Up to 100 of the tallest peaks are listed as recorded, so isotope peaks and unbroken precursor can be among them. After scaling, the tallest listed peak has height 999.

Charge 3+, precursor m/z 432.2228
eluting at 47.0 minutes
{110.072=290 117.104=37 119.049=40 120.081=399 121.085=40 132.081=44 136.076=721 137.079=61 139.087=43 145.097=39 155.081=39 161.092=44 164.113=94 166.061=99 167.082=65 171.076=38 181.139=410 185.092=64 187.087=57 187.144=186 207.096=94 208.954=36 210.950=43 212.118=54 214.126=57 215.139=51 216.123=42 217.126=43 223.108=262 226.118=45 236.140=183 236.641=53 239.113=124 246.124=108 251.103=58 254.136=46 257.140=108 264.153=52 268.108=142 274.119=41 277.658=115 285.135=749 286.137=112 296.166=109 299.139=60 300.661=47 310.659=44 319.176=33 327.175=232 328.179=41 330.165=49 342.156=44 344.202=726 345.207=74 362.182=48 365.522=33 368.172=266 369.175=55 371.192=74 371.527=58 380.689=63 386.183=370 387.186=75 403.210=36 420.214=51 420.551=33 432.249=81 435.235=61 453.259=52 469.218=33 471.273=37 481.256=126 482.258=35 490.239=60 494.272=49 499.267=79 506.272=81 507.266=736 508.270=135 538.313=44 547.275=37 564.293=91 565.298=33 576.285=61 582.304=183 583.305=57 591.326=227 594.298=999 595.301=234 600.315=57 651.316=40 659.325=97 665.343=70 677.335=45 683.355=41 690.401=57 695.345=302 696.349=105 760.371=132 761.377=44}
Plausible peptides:
1) FHTITTSYYR[Label:13C(6)]: 99%
Error: +1.3 ppm | Intensity explained: 71% | Source protein: Ras-related protein Rab-10 (RAB10, P61026) | Position in protein: 71-80 | Protein's organism: Homo sapiens | Stretches of unproven order: F1-H2
Ions assigned: 181.139 y1, 344.202 y2, 507.266 y3, 254.136 y3 2+, 594.298 y4, 695.345 y5, 285.135 b2, 386.183 b3, 499.267 b4, 600.315 b5, 300.661 b5 2+, 164.113 y1-NH3, 327.175 y2-NH3, 490.239 y3-NH3, 576.285 y4-H2O, 677.335 y5-H2O, 368.172 b3-H2O, 481.256 b4-H2O, 582.304 b5-H2O, 683.355 b6-H2O, 257.140 a2, 471.273 a4, 187.144 int(TI-CO), 215.139 int(TI), 223.108 int(SY-CO), 239.113 int(HT), 251.103 int(SY), 110.072 immonium H, 120.081 immonium F, 136.076 immonium Y, 121.085 immonium F 13C, 137.079 immonium Y 13C, 286.137 b2 13C, 328.179 y2-NH3 13C, 345.207 y2 13C, 369.175 b3-H2O 13C, 387.186 b3 13C, 482.258 b4-H2O 13C, 508.270 y3 13C, 583.305 b5-H2O 13C, 595.301 y4 13C, 696.349 y5 13C

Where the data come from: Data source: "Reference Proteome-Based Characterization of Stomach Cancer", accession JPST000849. The biological source of the sample is Homo sapiens. Sample details: strain: SNU-1; material: cells; health: stomach cancer; fraction: fraction 7. Proteins were digested with trypsin. MS/MS on Q Exactive, fragmentation by HCD.